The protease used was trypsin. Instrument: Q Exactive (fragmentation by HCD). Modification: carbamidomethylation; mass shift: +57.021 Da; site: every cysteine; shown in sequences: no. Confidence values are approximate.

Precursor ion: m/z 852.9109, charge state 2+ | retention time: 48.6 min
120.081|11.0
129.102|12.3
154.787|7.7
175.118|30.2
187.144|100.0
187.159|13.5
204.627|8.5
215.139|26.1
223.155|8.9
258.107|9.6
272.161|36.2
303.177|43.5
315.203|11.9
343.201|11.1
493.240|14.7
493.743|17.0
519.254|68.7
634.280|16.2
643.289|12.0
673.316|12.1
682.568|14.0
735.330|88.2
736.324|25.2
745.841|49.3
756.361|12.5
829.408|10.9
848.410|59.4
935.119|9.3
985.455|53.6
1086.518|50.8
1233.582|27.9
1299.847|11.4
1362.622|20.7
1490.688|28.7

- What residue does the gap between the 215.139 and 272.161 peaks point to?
  Observed 57.022, residue mass 57.021, matched to glycine (G).

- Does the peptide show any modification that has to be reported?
  None.

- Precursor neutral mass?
  Mass (neutral) 1703.807 Da, computed as (m/z − 1.00728) × 2.

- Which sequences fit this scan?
  TIGAEFTHITDSEQR, probability 99%

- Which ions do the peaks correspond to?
  187.144 is a2, 735.330 is y6, 519.254 is y4, 848.410 is y7, 985.455 is y8, 1086.518 is y9, 745.841 is y13++, 303.177 is y2, 272.161 is b3, 175.118 is y1, 1490.688 is y13, 1233.582 is y10, 215.139 is b2, 1362.622 is y11, 493.743 is y8++ isotope, 634.280 is y5, 493.240 is y8++, 315.203 is a4, 343.201 is b4, 120.081 is immonium F, 258.107 is int. EQ